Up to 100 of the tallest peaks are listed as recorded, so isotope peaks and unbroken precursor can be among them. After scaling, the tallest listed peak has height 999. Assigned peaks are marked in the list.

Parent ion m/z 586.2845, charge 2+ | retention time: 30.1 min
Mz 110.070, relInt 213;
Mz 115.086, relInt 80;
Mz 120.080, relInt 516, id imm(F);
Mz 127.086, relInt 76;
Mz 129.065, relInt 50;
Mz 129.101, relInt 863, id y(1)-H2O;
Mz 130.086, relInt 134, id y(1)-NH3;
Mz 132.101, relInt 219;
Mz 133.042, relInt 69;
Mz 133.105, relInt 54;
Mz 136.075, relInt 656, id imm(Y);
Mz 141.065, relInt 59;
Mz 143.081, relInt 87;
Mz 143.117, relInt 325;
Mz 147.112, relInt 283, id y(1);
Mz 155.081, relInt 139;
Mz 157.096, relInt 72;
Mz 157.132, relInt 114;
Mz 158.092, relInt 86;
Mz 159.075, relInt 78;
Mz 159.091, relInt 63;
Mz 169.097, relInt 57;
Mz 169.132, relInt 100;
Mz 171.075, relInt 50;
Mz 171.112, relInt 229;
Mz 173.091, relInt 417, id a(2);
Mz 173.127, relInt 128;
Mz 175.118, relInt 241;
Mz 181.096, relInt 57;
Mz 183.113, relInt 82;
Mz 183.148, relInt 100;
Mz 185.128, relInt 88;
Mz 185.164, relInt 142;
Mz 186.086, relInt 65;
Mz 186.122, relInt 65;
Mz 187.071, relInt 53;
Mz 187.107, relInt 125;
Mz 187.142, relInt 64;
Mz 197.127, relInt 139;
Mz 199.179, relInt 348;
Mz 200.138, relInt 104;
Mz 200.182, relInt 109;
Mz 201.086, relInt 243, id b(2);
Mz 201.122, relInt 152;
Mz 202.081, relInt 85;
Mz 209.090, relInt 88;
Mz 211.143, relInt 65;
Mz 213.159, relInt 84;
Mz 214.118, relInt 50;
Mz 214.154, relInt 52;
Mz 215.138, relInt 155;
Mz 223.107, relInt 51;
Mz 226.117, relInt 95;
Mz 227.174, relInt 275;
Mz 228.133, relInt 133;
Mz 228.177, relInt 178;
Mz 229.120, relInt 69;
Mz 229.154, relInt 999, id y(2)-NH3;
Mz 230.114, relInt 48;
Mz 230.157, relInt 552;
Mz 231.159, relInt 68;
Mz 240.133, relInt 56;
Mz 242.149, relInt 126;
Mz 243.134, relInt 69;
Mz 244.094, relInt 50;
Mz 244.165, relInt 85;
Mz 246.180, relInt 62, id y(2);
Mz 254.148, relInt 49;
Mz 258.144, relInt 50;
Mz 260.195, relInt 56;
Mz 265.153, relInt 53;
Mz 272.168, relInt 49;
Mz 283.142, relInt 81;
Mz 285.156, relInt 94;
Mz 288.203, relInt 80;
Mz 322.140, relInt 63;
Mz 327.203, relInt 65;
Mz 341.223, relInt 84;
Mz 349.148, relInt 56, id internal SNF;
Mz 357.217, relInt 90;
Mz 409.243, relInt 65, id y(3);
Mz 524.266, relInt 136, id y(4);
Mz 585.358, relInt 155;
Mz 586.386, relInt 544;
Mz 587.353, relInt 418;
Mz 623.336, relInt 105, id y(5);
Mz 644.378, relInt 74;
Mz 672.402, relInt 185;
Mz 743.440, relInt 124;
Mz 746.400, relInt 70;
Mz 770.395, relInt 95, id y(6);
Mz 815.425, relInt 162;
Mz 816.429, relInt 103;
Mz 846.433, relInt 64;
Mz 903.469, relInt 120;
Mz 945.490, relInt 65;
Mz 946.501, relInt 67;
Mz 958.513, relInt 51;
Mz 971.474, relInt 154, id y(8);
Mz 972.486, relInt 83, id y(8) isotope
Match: AESNFVDYVK 0.99
Modified residues: none
Chemical formula: C53H78N12O18
Intensity explained: 33%
Precursor neutral mass: 1170.554 Da
Residues whose order the peaks leave open: A1-E2, S3-N4

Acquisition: The study tests how 312 therapeutic compounds affect the metaproteomes of six ex vivo cultured human gut microbiota, looking at functional redundancy and antimicrobial resistance proteins. This deposit holds two label-free runs from the drug-screen plates. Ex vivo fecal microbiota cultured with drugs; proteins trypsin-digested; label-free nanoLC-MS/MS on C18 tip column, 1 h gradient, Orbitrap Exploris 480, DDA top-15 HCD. Sample conditions: organism: human gut metagenome; material: feces (ex vivo cultured gut microbiota). Protease used: trypsin. Setup: Orbitrap Exploris 480, HCD.